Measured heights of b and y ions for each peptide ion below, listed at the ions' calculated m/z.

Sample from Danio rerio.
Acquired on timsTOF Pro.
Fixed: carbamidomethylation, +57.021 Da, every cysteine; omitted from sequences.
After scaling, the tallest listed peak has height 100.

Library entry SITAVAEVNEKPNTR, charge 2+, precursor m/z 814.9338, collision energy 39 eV
201.123 ... 29.2 [b2]
302.171 ... 75.4 [b3]
373.208 ... 100.0 [b4]
390.210 ... 46.1 [y3]
472.277 ... 84.6 [b5]
487.262 ... 96.9 [y4]
543.314 ... 56.9 [b6]
615.357 ... 35.4 [y5]
672.356 ... 58.4 [b7]
744.400 ... 27.7 [y6]
771.425 ... 29.2 [b8]
858.443 ... 35.4 [y7]
957.511 ... 72.3 [y8]
1014.510 ... 50.8 [b10]
1086.554 ... 84.6 [y9]
1142.605 ... 30.8 [b11]
1157.591 ... 13.8 [y10]
1239.658 ... 13.8 [b12]
1256.659 ... 49.2 [y11]
1327.696 ... 46.1 [y12]

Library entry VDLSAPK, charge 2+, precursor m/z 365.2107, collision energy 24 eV
244.166 ... 100.0 [y2]
315.203 ... 42.6 [y3]
402.235 ... 47.2 [y4]
515.319 ... 93.5 [y5]
630.346 ... 78.7 [y6]

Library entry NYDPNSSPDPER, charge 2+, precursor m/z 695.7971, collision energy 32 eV
278.114 ... 60.2 [b2]
393.140 ... 74.2 [b3]
401.214 ... 100.0 [y3]
490.193 ... 24.7 [b4]
516.241 ... 11.8 [y4]
604.236 ... 41.9 [b5]
613.294 ... 90.3 [y5]
691.268 ... 9.7 [b6]
700.326 ... 57.0 [y6]
778.300 ... 30.1 [b7]
787.358 ... 46.2 [y7]
901.401 ... 23.7 [y8]
990.380 ... 46.2 [b9]
998.454 ... 62.4 [y9]
1113.481 ... 34.4 [y10]
1216.475 ... 39.8 [b11]

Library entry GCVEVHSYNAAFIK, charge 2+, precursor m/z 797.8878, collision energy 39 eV
260.197 ... 42.7 [y2]
317.128 ... 58.3 [b3]
407.265 ... 100.0 [y3]
446.170 ... 9.7 [b4]
478.302 ... 22.3 [y4]
545.239 ... 37.9 [b5]
549.340 ... 23.3 [y5]
663.382 ... 26.2 [y6]
682.298 ... 56.3 [b6]
769.330 ... 43.7 [b7]
826.446 ... 47.6 [y7]
913.478 ... 21.4 [y8]
932.393 ... 10.7 [b8]
1046.436 ... 19.4 [b9]
1050.537 ... 9.7 [y9]
1117.473 ... 10.7 [b10]
1149.605 ... 10.7 [y10]
1188.510 ... 9.7 [b11]
1278.648 ... 34.0 [y11]
1335.579 ... 23.3 [b12]
1377.716 ... 25.2 [y12]

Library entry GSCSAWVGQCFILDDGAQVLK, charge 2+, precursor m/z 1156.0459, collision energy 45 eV
260.197 ... 30.3 [y2]
305.091 ... 14.1 [b3]
359.265 ... 32.3 [y3]
463.161 ... 100.0 [b5]
487.324 ... 32.3 [y4]
558.361 ... 28.3 [y5]
615.382 ... 36.4 [y6]
649.240 ... 30.3 [b6]
730.409 ... 9.1 [y7]
748.308 ... 23.2 [b7]
805.330 ... 10.1 [b8]
845.436 ... 33.3 [y8]
933.388 ... 25.2 [b9]
958.520 ... 53.5 [y9]
1071.604 ... 38.4 [y10]
1093.419 ... 32.3 [b10]
1353.571 ... 24.2 [b12]

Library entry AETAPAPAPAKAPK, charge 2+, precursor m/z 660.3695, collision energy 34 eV
201.087 ... 42.7 [b2]
244.166 ... 11.9 [y2]
302.135 ... 51.9 [b3]
315.203 ... 27.6 [y3]
373.172 ... 46.5 [b4]
443.298 ... 21.1 [y4]
470.225 ... 26.0 [b5]
514.335 ... 20.5 [y5]
541.262 ... 25.4 [b6]
611.388 ... 66.0 [y6]
638.314 ... 17.8 [b7]
682.425 ... 26.5 [y7]
709.352 ... 11.9 [b8]
779.477 ... 100.0 [y8]
850.515 ... 28.1 [y9]
947.567 ... 36.8 [y10]
1018.604 ... 23.2 [y11]
1076.573 ... 36.8 [b12]
1119.652 ... 18.4 [y12]

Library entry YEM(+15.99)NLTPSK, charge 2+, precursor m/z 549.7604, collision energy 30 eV
234.145 ... 100.0 [y2]
293.113 ... 68.4 [b2]
331.198 ... 62.1 [y3]
432.245 ... 82.1 [y4]
440.149 ... 26.3 [b3]
545.329 ... 64.2 [y5]
554.192 ... 38.9 [b4]
659.372 ... 62.1 [y6]
667.276 ... 24.2 [b5]
768.323 ... 56.8 [b6]
806.408 ... 79.0 [y7]
935.450 ... 9.5 [y8]

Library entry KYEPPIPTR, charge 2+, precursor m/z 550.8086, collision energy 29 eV
276.167 ... 5.0 [y2]
292.166 ... 5.8 [b2]
373.219 ... 10.6 [y3]
421.208 ... 18.1 [b3]
486.303 ... 4.8 [y4]
518.261 ... 5.7 [b4]
583.356 ... 28.5 [y5]
615.314 ... 5.7 [b5]
680.409 ... 100.0 [y6]
728.398 ... 1.2 [b6]
809.452 ... 32.4 [y7]
926.498 ... 3.5 [b8]
972.515 ... 21.2 [y8]

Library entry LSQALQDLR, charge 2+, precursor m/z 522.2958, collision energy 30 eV
288.203 ... 35.8 [y2]
329.182 ... 45.5 [b3]
400.219 ... 20.5 [b4]
403.230 ... 19.8 [y3]
513.303 ... 14.2 [b5]
531.289 ... 37.3 [y4]
644.373 ... 38.1 [y5]
715.410 ... 100.0 [y6]
843.468 ... 21.3 [y7]
930.500 ... 22.0 [y8]

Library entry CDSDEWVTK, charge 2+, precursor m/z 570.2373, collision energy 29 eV
248.160 ... 27.4 [y2]
276.065 ... 34.0 [b2]
347.229 ... 40.6 [y3]
363.097 ... 58.5 [b3]
478.124 ... 9.4 [b4]
533.308 ... 89.6 [y4]
607.166 ... 10.4 [b5]
662.351 ... 30.2 [y5]
777.378 ... 89.6 [y6]
793.246 ... 8.5 [b6]
864.410 ... 100.0 [y7]
892.314 ... 31.1 [b7]
979.437 ... 29.2 [y8]

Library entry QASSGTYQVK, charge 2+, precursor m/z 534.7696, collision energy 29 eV
246.181 ... 33.1 [y2]
287.135 ... 28.1 [b3]
374.240 ... 13.0 [y3]
532.236 ... 7.2 [b6]
537.303 ... 58.3 [y4]
638.351 ... 39.6 [y5]
695.299 ... 18.0 [b7]
695.372 ... 100.0 [y6]
782.404 ... 48.2 [y7]
823.358 ... 25.2 [b8]
869.436 ... 55.4 [y8]
922.427 ... 7.2 [b9]
940.473 ... 15.8 [y9]